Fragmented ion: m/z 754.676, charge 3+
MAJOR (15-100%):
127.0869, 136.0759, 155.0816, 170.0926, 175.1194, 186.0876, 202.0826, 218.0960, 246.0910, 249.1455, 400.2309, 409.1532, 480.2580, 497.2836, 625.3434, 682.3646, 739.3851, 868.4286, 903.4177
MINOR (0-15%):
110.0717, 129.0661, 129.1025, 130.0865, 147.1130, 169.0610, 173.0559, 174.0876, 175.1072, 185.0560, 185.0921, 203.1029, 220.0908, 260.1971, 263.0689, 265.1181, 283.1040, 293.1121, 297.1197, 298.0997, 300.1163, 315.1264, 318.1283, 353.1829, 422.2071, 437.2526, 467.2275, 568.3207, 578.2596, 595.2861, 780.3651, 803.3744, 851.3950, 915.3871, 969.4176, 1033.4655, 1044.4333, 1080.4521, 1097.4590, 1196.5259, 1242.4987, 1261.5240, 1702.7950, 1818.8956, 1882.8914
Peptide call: GPPTNQGGAQGDEGQEGGGAPPQR
Assignment confidence: confident
Modifications: none; Backbone bonds with an ion: 13 of 23; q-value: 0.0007; Protein's organism: Spodoptera frugiperda; Measured neutral mass: 2261.006 Da; Order not shown by the fragments: G1-P2, P3-T4, G7-A9, Q10-Q15, P22-Q23
Marked peaks: [(127.09, "a2"), (129.07, "internal GA"), (155.08, "b2"), (173.06, "internal GD"), (175.12, "y1"), (186.09, "internal QG"), (249.15, "y4^2+"), (353.18, "b4"), (400.23, "y3"), (467.23, "b5"), (480.26, "y4-NH3"), (497.28, "y4"), (568.32, "y5"), (578.26, "b6-NH3"), (595.29, "b6"), (625.34, "y6"), (682.36, "y7"), (739.39, "y8"), (780.37, "b9"), (851.40, "y9-NH3"), (868.43, "y9")]

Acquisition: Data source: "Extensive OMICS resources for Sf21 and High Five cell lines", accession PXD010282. Organisms in this study: Spodoptera frugiperda and Trichoplusia ni. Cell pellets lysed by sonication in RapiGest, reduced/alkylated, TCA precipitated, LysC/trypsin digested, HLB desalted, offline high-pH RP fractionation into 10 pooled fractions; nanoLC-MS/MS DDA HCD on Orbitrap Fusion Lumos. Experimental condition: strain: Sf21; material: cells; extract: tryptic peptides, high pH reversed-phase prefractionated; method: MaxQuant Andromeda peak list, HCD FTMS. Proteolysis: trypsin. The peak lists were processed by MaxQuant, which moves fragments of known charge to their 1+ m/z.